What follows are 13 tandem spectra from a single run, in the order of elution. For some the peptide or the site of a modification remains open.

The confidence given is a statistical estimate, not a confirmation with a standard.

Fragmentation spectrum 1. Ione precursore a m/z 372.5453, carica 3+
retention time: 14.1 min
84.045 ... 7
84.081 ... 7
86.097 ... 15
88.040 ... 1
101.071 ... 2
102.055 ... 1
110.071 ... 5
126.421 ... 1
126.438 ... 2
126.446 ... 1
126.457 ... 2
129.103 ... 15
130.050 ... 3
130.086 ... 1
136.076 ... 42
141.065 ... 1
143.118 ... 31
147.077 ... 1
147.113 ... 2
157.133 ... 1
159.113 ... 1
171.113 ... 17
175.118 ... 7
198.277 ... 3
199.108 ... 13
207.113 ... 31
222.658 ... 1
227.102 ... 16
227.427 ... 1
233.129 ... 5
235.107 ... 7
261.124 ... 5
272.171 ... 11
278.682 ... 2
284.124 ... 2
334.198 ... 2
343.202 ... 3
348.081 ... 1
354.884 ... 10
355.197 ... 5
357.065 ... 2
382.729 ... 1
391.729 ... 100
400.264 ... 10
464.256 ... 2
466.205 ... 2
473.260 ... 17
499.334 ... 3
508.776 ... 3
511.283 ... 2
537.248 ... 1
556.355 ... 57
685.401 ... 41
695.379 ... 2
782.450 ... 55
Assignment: VAYPEGVKPR - firm
Monoisotopic mass: 1114.6135 Da | Precursor mass error: +0.5 ppm
Fragment ions: 84.045 = Imm-E-H2O | 84.081 = Imm-K-NH3 | 102.055 = Imm-E | 136.076 = Imm-Y | 143.118 = a2 | 171.113 = b2 | 175.118 = y1 | 199.108 = internal-PE-CO | 207.113 = internal-AY-CO | 227.102 = internal-PE | 233.129 = internal-YP-CO | 235.107 = internal-AY | 261.124 = internal-YP | 272.171 = y2 | 278.682 = y5²⁺ | 284.124 = internal-PEG | 334.198 = y6-H2O²⁺ | 343.202 = y6²⁺ | 391.729 = y7²⁺ | 400.264 = y3 | 464.256 = y8-H2O²⁺ | 473.260 = y8²⁺ | 499.334 = y4 | 508.776 = y9²⁺ | 511.283 = internal-PEGVK | 556.355 = y5 | 685.401 = y6 | 782.450 = y7

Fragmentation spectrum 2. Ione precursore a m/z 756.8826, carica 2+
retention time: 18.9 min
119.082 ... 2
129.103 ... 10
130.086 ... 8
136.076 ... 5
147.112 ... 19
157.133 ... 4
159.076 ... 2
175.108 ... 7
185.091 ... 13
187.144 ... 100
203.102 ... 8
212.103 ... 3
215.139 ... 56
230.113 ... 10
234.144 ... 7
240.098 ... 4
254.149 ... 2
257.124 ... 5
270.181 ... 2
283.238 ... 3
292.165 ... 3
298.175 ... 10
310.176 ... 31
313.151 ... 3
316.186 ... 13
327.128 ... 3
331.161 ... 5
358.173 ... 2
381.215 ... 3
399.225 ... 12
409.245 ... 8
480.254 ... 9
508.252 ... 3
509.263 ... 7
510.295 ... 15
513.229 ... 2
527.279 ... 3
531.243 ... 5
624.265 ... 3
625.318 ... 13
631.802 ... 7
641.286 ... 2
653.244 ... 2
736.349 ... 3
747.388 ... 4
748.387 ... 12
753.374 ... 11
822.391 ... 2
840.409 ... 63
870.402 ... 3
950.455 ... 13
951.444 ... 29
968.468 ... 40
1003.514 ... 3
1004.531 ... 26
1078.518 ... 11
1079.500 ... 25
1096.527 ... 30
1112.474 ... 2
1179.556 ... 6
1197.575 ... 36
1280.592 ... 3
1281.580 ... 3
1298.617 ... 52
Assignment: TLTTQQSQDTVYK - firm
Monoisotopic mass: 1511.7468 Da | Precursor mass error: +2.6 ppm
Fragment ions: 129.103 = y1-H2O | 130.086 = y1-NH3 | 136.076 = Imm-Y | 147.112 = y1 | 175.108 = internal-TT-CO | 185.091 = internal-TT-H2O | 187.144 = a2 | 203.102 = internal-TT | 212.103 = internal-TQ-H2O | 215.139 = b2 | 230.113 = internal-TQ | 257.124 = internal-QQ | 292.165 = y2-H2O | 298.175 = b3-H2O | 310.176 = y2 | 313.151 = internal-TTQ-H2O | 316.186 = b3 | 331.161 = internal-TTQ | 358.173 = internal-TQQ | 399.225 = b4-H2O | 409.245 = y3 | 510.295 = y4 | 527.279 = b5-H2O | 625.318 = y5 | 736.349 = y6-NH3 | 753.374 = y6 | 822.391 = y7-H2O | 840.409 = y7 | 950.455 = y8-H2O | 951.444 = y8-NH3 | 968.468 = y8 | 1078.518 = y9-H2O | 1079.500 = y9-NH3 | 1096.527 = y9 | 1179.556 = y10-H2O | 1197.575 = y10 | 1298.617 = y11

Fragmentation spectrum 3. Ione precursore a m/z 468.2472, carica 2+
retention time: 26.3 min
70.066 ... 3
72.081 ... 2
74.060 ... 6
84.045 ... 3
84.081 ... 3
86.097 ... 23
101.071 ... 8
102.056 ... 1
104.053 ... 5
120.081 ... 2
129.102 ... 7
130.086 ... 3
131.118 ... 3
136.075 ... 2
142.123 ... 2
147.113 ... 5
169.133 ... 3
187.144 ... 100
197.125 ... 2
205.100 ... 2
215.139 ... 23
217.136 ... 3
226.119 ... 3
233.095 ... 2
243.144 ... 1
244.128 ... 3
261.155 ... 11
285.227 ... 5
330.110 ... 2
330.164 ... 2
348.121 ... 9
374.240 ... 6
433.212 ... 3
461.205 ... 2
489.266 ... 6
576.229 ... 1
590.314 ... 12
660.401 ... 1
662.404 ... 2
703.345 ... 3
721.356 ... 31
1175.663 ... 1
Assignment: TLMTDLNK - firm
Monoisotopic mass: 934.4794 Da | Precursor mass error: +0.5 ppm
Fragment ions: 74.060 = a1 | 84.081 = Imm-K-NH3 | 86.097 = Imm-L/I | 104.053 = Imm-M | 129.102 = y1-H2O | 130.086 = y1-NH3 | 147.113 = y1 | 187.144 = a2 | 205.100 = internal-MT-CO | 215.139 = b2 | 233.095 = internal-MT | 243.144 = y2-H2O | 244.128 = y2-NH3 | 261.155 = y2 | 330.110 = internal-MTD-H2O | 330.164 = internal-TDL | 348.121 = internal-MTD | 374.240 = y3 | 461.205 = internal-LMTD | 489.266 = y4 | 590.314 = y5 | 703.345 = y6-H2O | 721.356 = y6

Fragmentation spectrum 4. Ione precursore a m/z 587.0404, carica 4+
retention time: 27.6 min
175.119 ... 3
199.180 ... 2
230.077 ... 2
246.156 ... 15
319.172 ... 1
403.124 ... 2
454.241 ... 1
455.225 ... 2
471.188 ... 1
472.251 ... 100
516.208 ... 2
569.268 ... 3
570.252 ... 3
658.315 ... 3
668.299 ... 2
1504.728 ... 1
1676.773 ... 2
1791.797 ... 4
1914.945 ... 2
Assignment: TQTTPLSDLHAQAHHAAEFNR - tentative
Fragment ions: 175.119 = y1

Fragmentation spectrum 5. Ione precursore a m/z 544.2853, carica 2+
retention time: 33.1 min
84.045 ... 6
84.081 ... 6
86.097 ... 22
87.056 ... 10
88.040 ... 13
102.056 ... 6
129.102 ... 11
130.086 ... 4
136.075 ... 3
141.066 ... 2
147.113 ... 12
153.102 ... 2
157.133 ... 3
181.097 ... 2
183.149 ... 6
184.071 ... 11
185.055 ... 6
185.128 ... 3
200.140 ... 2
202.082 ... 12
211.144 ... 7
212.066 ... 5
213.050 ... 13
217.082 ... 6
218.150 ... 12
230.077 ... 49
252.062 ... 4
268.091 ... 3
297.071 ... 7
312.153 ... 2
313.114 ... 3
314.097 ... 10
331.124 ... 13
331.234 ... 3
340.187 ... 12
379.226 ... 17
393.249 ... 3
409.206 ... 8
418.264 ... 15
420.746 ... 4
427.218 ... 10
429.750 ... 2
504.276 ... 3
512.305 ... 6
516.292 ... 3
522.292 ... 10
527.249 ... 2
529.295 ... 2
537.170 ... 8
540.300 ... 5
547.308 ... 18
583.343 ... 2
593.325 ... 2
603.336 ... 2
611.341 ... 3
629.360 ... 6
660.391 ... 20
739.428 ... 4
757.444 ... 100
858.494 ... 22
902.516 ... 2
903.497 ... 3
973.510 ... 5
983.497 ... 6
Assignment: NDTPLESIAK - firm
Monoisotopic mass: 1086.5557 Da | Precursor mass error: +0.3 ppm
Fragment ions: 84.045 = Imm-E-H2O | 84.081 = Imm-K-NH3 | 86.097 = Imm-L/I | 87.056 = a1 | 88.040 = Imm-D | 102.056 = Imm-E | 129.102 = y1-H2O | 130.086 = y1-NH3 | 147.113 = y1 | 157.133 = internal-IA-CO | 183.149 = internal-PL-CO | 185.128 = internal-IA | 200.140 = y2-H2O | 202.082 = a2 | 211.144 = internal-PL | 212.066 = b2-H2O | 213.050 = b2-NH3 | 217.082 = internal-DT | 218.150 = y2 | 230.077 = b2 | 313.114 = b3-H2O | 314.097 = b3-NH3 | 331.124 = b3 | 331.234 = y3 | 340.187 = internal-PLE | 379.226 = y7²⁺ | 418.264 = y4 | 420.746 = y8-H2O²⁺ | 427.218 = internal-DTPL | 429.750 = y8²⁺ | 529.295 = y5-H2O | 540.300 = internal-PLESI | 547.308 = y5 | 611.341 = internal-PLESIA | 660.391 = y6 | 739.428 = y7-H2O | 757.444 = y7 | 858.494 = y8 | 973.510 = y9

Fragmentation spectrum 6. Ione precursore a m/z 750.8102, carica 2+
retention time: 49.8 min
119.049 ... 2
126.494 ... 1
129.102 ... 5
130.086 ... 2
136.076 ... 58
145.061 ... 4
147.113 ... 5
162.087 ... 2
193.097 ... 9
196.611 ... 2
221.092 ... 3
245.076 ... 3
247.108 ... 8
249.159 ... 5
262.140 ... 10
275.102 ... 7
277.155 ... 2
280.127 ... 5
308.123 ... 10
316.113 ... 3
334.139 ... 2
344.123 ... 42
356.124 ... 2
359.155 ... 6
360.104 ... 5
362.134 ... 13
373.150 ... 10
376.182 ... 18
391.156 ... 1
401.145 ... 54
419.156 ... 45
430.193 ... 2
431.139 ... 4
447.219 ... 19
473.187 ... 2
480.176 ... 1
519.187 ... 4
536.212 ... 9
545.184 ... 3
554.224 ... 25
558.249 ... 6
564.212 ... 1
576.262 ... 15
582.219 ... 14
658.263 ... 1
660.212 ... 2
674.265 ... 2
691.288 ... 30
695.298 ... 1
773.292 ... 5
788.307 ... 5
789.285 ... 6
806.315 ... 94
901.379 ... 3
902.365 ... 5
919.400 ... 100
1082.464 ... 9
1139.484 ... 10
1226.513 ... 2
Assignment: (pyro)-QYSGYLDDEANDK - firm
Monoisotopic mass: 1499.6052 Da | Precursor mass error: +0.4 ppm
Fragment ions: 129.102 = y1-H2O | 130.086 = y1-NH3 | 136.076 = Imm-Y | 145.061 = internal-SG | 147.113 = y1 | 193.097 = internal-GY-CO | 221.092 = internal-GY | 245.076 = internal-DE | 247.108 = a2 | 249.159 = internal-YL-CO | 262.140 = y2 | 275.102 = b2 | 277.155 = internal-YL | 308.123 = internal-YSG | 316.113 = internal-DEA | 334.139 = a3 | 344.123 = b3-H2O | 359.155 = y3-NH3 | 360.104 = internal-DDE | 362.134 = b3 | 376.182 = y3 | 401.145 = b4-H2O | 419.156 = b4 | 430.193 = y4-NH3 | 431.139 = internal-DDEA | 447.219 = y4 | 473.187 = internal-LDDE | 554.224 = a5 | 558.249 = y5-H2O | 564.212 = b5-H2O | 576.262 = y5 | 582.219 = b5 | 674.265 = y6-NH3 | 691.288 = y6 | 695.298 = b6 | 788.307 = y7-H2O | 789.285 = y7-NH3 | 806.315 = y7 | 902.365 = y8-NH3 | 919.400 = y8 | 1082.464 = y9 | 1139.484 = y10 | 1226.513 = y11

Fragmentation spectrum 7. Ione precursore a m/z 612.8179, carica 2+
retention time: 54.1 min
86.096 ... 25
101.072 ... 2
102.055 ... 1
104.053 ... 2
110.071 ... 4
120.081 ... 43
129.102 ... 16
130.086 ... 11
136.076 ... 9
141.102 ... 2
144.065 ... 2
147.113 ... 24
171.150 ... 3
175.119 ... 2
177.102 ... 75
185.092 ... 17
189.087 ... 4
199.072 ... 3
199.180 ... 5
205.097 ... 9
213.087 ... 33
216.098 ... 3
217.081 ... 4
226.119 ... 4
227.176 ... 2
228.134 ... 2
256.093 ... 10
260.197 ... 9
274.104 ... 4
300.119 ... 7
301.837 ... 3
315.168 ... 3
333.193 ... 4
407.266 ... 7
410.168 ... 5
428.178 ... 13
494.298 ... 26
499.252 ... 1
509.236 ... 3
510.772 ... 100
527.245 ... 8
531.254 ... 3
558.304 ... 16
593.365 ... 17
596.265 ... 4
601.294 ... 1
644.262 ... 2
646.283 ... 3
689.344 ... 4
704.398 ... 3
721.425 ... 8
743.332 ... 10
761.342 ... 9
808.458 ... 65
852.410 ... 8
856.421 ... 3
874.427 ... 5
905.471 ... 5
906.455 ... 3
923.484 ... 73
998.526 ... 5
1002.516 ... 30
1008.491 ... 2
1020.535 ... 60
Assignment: GFPDSQVSFIK - firm
Monoisotopic mass: 1223.6186 Da | Precursor mass error: +2.1 ppm
Fragment ions: 86.096 = Imm-L/I | 101.072 = Imm-Q | 120.081 = Imm-F | 129.102 = y1-H2O | 130.086 = y1-NH3 | 147.113 = y1 | 177.102 = a2 | 185.092 = internal-PD-CO | 205.097 = b2 | 213.087 = internal-PD | 216.098 = internal-SQ | 228.134 = internal-QV | 260.197 = y2 | 300.119 = internal-PDS | 315.168 = internal-SQV | 407.266 = y3 | 428.178 = internal-PDSQ | 494.298 = y4 | 510.772 = y9²⁺ | 527.245 = internal-PDSQV | 593.365 = y5 | 704.398 = y6-NH3 | 721.425 = y6 | 808.458 = y7 | 905.471 = y8-H2O | 906.455 = y8-NH3 | 923.484 = y8 | 1020.535 = y9

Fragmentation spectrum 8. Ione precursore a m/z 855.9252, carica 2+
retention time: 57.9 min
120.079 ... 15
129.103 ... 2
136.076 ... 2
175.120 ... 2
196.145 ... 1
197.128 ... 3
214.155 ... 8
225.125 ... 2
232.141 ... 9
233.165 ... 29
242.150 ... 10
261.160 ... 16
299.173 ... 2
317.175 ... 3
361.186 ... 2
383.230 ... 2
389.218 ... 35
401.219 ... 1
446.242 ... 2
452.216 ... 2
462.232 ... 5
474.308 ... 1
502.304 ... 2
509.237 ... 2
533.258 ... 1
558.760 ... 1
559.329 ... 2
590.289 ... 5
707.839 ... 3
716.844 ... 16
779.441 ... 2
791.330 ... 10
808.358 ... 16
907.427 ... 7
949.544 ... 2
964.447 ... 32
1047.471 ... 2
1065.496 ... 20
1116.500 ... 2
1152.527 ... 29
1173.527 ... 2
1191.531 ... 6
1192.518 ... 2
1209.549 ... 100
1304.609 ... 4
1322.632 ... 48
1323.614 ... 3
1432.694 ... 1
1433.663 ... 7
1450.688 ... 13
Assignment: DVATHGESAAQAALQNK - tentative
Fragment ions: 129.103 = y1-H2O | 214.155 = internal-LQ-CO | 242.150 = internal-LQ | 261.160 = y2 | 389.218 = y3 | 502.304 = y4 | 716.844 = b15-H2O²⁺ | 1191.531 = b13-H2O | 1192.518 = b13-NH3 | 1209.549 = b13 | 1304.609 = b14-H2O | 1322.632 = b14 | 1432.694 = b15-H2O | 1433.663 = b15-NH3 | 1450.688 = b15

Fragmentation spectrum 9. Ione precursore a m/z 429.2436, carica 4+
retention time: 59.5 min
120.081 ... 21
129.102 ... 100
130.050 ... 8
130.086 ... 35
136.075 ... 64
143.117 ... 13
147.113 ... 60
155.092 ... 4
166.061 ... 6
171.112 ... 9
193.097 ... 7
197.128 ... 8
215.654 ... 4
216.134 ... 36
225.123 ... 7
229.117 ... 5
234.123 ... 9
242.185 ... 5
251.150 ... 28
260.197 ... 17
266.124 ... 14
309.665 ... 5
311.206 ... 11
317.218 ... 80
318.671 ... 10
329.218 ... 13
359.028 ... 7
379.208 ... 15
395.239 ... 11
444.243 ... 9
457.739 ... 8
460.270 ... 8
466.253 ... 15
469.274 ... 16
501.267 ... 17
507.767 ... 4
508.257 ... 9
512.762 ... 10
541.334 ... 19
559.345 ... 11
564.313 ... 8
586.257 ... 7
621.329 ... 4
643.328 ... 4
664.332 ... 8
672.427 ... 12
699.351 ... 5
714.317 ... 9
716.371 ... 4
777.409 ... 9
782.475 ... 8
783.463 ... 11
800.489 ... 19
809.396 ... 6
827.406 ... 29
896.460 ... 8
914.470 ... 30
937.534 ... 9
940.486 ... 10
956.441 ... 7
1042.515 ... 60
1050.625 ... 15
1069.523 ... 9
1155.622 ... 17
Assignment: SKIDGYLHQLELGLK - firm
Monoisotopic mass: 1712.9461 Da | Precursor mass error: -0.5 ppm
Fragment ions: 129.102 = y1-H2O | 130.086 = y1-NH3 | 136.075 = Imm-Y | 143.117 = internal-LG-CO | 147.113 = y1 | 171.112 = internal-LG | 215.654 = y4²⁺ | 216.134 = b2 | 229.117 = internal-ID | 242.185 = y2-H2O | 251.150 = internal-LH | 260.197 = y2 | 266.124 = internal-HQ | 311.206 = b3-H2O | 317.218 = y3 | 329.218 = b3 | 379.208 = internal-LHQ | 444.243 = b4 | 457.739 = b8²⁺ | 460.270 = y8-H2O²⁺ | 469.274 = y8²⁺ | 501.267 = b5 | 512.762 = b9-H2O²⁺ | 541.334 = y5-H2O | 559.345 = y5 | 664.332 = b6 | 672.427 = y6 | 777.409 = b7 | 782.475 = y7-H2O | 783.463 = y7-NH3 | 800.489 = y7 | 896.460 = b8-H2O | 914.470 = b8 | 937.534 = y8 | 1042.515 = b9 | 1050.625 = y9 | 1155.622 = b10

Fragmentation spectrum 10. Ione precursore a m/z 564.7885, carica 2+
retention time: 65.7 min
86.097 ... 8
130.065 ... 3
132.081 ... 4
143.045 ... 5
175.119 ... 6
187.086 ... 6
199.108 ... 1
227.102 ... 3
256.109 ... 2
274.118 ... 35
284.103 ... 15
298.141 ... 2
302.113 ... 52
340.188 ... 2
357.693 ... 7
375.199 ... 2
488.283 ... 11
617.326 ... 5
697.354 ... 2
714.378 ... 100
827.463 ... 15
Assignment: DWLPELAER - firm
Monoisotopic mass: 1127.5611 Da | Precursor mass error: +1.2 ppm
Fragment ions: 86.097 = Imm-L/I | 175.119 = y1 | 199.108 = internal-PE-CO | 227.102 = internal-PE | 274.118 = a2 | 284.103 = b2-H2O | 302.113 = b2 | 340.188 = internal-LPE | 357.693 = y6²⁺ | 375.199 = y3 | 488.283 = y4 | 617.326 = y5 | 697.354 = y6-NH3 | 714.378 = y6 | 827.463 = y7

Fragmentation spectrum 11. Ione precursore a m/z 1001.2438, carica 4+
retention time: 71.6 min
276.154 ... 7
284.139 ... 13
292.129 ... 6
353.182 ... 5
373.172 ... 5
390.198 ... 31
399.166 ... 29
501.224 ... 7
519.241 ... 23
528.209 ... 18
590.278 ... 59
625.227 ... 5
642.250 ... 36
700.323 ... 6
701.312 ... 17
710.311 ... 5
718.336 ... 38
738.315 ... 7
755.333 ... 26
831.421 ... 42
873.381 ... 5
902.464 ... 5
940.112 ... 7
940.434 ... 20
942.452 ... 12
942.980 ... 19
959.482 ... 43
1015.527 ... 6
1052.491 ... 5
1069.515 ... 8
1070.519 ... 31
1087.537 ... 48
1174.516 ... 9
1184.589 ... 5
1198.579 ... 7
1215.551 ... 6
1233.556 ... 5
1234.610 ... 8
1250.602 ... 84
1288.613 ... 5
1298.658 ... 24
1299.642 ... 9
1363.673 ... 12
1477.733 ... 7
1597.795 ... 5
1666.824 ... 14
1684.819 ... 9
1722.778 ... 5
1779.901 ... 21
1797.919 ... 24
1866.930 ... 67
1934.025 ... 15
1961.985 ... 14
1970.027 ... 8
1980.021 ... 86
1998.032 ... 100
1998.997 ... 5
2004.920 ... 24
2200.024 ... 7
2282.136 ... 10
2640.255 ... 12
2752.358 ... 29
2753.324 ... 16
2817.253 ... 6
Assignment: KSSIAAGM(ox)IATHNPTTSLSLPWDENLYQQLQAENEK - firm
Monoisotopic mass: 4000.9477 Da | Precursor mass error: -0.4 ppm
Fragment ions: 276.154 = y2 | 284.139 = internal-PW | 292.129 = internal-YQ | 373.172 = y3-NH3 | 390.198 = y3 | 399.166 = internal-PWD | 501.224 = y4-H2O | 519.241 = y4 | 528.209 = internal-PWDE | 590.278 = y5 | 642.250 = internal-PWDEN | 700.323 = y6-H2O | 701.312 = y6-NH3 | 718.336 = y6 | 755.333 = internal-PWDENL | 831.421 = y7 | 942.452 = y8-NH3 | 942.980 = b19²⁺ | 959.482 = y8 | 1069.515 = y9-H2O | 1070.519 = y9-NH3 | 1087.537 = y9 | 1184.589 = b12 | 1198.579 = b23²⁺ | 1233.556 = y10-NH3 | 1250.602 = y10 | 1298.658 = b13 | 1363.673 = y11 | 1477.733 = y12 | 1597.795 = b16 | 1666.824 = b17-H2O | 1684.819 = b17 | 1779.901 = b18-H2O | 1797.919 = b18 | 1866.930 = b19-H2O | 1934.025 = b20-CH4SO | 1970.027 = a20 | 1980.021 = b20-H2O | 1998.032 = b20 | 2004.920 = y16 | 2752.358 = b26

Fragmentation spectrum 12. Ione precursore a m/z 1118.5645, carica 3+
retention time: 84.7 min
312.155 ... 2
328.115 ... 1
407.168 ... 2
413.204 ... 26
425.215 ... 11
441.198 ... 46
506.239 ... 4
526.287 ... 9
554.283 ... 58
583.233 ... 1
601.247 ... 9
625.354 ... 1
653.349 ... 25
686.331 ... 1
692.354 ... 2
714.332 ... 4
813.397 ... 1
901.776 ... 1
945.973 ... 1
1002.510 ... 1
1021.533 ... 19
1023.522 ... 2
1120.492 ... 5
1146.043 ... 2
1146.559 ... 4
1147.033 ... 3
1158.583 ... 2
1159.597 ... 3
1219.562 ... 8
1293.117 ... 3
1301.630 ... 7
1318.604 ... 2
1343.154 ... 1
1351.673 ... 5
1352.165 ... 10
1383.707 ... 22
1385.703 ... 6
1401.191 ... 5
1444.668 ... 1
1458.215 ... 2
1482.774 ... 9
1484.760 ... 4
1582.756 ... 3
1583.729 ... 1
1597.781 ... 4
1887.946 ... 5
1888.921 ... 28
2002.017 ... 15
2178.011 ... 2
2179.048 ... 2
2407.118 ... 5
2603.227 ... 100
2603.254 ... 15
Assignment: (pyro)-QTDIIVVPVDSSDIPGHDVPGAHPSAILDYSR - good
Monoisotopic mass: 3352.6575 Da | Precursor mass error: +4.2 ppm
Fragment ions: 312.155 = internal-PVD | 328.115 = b3 | 407.168 = internal-PGHD | 413.204 = a4 | 425.215 = y3 | 441.198 = b4 | 506.239 = internal-PGHDV | 526.287 = a5 | 554.283 = b5 | 601.247 = internal-PVDSSD | 625.354 = a6 | 653.349 = b6 | 692.354 = y13²⁺ | 1021.533 = y9 | 1146.043 = y22²⁺ | 1158.583 = y10 | 1293.117 = y25-NH3²⁺ | 1301.630 = y25²⁺ | 1383.707 = y13 | 1482.774 = y14 | 1597.781 = y15 | 1888.921 = y18 | 2002.017 = y19 | 2179.048 = b22-NH3

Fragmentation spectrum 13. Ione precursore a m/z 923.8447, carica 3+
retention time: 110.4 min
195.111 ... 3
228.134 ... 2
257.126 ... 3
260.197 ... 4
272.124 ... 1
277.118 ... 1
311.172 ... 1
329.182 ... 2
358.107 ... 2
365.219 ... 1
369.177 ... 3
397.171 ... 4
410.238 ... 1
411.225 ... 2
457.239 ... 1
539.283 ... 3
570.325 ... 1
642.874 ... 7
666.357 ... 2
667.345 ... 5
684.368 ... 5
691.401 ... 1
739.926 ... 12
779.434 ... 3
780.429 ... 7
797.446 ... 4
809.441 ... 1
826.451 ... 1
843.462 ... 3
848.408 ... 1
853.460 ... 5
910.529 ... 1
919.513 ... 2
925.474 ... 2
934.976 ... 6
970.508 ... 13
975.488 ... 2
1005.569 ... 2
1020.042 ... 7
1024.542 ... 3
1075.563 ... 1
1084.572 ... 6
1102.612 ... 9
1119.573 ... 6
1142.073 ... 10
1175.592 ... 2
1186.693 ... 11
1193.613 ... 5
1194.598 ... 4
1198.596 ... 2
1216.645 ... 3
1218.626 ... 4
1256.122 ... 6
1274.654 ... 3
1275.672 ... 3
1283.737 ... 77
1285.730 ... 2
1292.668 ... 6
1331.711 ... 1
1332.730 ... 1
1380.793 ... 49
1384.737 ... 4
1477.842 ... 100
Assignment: (pyro)-QVTVQQILNGEVPPPPAVNGLFEVLK - good
Monoisotopic mass: 2768.5113 Da | Precursor mass error: +0.4 ppm
Fragment ions: 228.134 = internal-VQ | 257.126 = internal-QQ | 260.197 = y2 | 277.118 = internal-FE | 311.172 = internal-TVQ-H2O | 329.182 = internal-TVQ | 365.219 = internal-PPAV | 411.225 = b4 | 457.239 = internal-TVQQ | 539.283 = b5 | 667.345 = b6 | 780.429 = b7 | 919.513 = y8 | 1175.592 = b11-H2O | 1186.693 = y11 | 1193.613 = b11 | 1274.654 = b12-H2O | 1275.672 = b12-NH3 | 1283.737 = y12 | 1292.668 = b12 | 1380.793 = y13 | 1477.842 = y14

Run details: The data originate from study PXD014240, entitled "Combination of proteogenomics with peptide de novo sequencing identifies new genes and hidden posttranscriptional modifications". Organism of origin: Sordaria macrospora. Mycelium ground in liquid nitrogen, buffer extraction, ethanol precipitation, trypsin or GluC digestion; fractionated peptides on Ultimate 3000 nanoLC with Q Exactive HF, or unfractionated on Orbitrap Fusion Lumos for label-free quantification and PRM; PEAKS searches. Sample details: strain: R19027 (wild type); genotype: wild type; genome: PRJNA391581; material: mycelium; time: 7 days; medium: BMM liquid medium; method: trypsin digestion, pH 8. Digestion protease: trypsin.